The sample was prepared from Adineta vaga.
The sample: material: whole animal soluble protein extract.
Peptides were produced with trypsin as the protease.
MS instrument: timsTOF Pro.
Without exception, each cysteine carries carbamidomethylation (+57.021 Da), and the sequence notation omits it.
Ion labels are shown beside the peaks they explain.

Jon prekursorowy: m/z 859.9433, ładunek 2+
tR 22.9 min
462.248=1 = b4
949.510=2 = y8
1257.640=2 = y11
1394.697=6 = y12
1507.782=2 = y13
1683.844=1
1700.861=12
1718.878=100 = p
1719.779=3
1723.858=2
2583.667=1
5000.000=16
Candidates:
  NPIHNGHSLLMQTTR, high
Mods: none; Molecular formula: C72H119N25O22S; Precursor error: +2.2 ppm; Bonds covered: 4 of 14; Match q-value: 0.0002